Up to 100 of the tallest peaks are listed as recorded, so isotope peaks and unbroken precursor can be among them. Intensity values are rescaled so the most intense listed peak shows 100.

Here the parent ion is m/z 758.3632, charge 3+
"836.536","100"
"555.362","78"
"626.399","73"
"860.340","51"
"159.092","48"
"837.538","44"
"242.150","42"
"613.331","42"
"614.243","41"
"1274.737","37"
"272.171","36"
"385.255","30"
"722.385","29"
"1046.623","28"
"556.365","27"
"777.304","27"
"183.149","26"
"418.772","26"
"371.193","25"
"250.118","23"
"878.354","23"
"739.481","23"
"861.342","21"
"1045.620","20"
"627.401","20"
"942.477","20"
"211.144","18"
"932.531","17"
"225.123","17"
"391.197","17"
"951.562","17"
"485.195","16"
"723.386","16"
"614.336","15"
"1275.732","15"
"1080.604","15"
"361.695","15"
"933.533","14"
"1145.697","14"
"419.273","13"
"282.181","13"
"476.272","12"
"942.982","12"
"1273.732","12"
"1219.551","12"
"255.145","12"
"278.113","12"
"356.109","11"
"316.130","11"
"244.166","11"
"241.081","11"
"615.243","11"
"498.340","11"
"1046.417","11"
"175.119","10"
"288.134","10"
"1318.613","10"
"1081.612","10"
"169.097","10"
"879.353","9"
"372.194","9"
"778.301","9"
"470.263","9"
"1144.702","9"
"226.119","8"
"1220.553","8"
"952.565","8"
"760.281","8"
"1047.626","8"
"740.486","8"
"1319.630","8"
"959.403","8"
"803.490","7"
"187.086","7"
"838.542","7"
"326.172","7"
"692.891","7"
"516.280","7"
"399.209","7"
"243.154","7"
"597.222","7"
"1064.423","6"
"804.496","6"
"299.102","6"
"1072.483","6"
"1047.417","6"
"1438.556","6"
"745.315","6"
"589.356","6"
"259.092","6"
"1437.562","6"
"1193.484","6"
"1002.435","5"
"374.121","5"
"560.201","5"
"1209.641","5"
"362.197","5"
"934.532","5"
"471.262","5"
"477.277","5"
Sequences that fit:
#1 (+57.02)-SPNEEYTWEEDPLAGIIPR	0.65
#2 anything else	0.35
Explained peaks: y1 (175.119), y2 (272.171), y3 (385.255), y4 (498.340), y5 (555.362), y6 (626.399), y7 (739.481), y8 (836.536), y8 2+ (418.772), y9 (951.562), y10 (1080.604), y11 (1209.641), b4 (485.195), b5 (614.243), b6 (777.304), b7 (878.354), b8 (1064.423), b9 (1193.484), y2-NH3 (255.145), b5-NH3 (597.222), b6-NH3 (760.281), b7-H2O (860.340), b8-H2O (1046.417), internal PL-CO (183.149), internal PL (211.144), internal EE-H2O (241.081), internal LAG (242.150), internal EE (259.092), internal PLA (282.181), internal TW (288.134), internal WE (316.130), internal DPL (326.172), internal EED-H2O (356.109), internal EED (374.121), internal WEED (560.201), imm. W (159.092), internal LAG isotope (243.154), y8 2+ isotope (419.273), y5 isotope (556.365), b5 isotope (615.243), y6 isotope (627.401), y7 isotope (740.486), b6 isotope (778.301), y8 isotope (837.538), y8 2nd isotope (838.542), b7-H2O isotope (861.342), b7 isotope (879.353), y9 isotope (952.565), b8-H2O isotope (1047.417), y10 isotope (1081.612)

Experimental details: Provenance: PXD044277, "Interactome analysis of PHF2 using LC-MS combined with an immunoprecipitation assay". The sample comes from Homo sapiens. Sample conditions: strain: HepG2; material: cells; genotype: overexpression of Flag/SBP-tagged PHF2; extract: anti-Flag affinity pull-down; treatment: bait: Flag/SBP-PHF2. Digested with trypsin. Instrument = Q Exactive; fragmentation = HCD.